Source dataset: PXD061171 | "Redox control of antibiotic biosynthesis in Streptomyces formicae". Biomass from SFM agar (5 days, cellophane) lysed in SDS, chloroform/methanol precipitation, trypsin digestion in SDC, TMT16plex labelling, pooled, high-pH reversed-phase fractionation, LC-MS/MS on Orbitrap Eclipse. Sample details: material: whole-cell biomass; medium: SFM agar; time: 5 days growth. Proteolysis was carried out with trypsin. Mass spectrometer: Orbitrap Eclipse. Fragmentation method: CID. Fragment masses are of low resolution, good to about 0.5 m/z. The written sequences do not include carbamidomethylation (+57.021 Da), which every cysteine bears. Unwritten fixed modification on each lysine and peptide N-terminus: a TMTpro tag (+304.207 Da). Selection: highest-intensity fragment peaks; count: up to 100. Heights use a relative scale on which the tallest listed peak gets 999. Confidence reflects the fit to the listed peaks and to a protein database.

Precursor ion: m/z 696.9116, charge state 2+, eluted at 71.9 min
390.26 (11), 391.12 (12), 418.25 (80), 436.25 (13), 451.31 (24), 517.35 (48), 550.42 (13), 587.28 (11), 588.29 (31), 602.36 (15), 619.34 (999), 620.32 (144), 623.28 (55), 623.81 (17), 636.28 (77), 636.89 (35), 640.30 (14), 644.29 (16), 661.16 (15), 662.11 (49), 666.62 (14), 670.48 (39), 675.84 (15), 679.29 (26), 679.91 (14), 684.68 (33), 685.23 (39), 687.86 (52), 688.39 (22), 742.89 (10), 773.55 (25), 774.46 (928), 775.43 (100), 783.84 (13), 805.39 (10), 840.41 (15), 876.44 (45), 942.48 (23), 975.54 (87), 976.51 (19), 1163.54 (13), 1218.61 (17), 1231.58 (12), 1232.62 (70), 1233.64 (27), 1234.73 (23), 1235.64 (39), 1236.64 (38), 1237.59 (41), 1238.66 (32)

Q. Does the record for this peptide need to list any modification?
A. No, none.

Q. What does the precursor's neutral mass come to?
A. A neutral mass of 1391.809 Da follows from (m/z − 1.00728) × 2.

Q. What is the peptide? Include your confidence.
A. LVAADPALYR
Estimated probability: 0.99

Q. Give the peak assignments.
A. 451.31 y3 +LYR | 619.34 y5 +PA | 876.44 y8 +AAD | 975.54 y9 +V | 418.25 b1 +L | 517.35 b2 +V | 588.29 b3 +A | 774.46 b5 +AD | 942.48 b7 +PA | 687.86 precursor-H2O(2+) | 620.32 y5+i | 775.43 b5+i | 976.51 y9+i

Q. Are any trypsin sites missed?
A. Missed cleavages: none.

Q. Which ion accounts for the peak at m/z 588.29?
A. That peak, m/z 588.29, is b3: the first 3 residues (LVA), charge 1+.

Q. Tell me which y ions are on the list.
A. y3, y5, y8 and y9.

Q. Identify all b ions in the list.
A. b1, b2, b3, b5 and b7.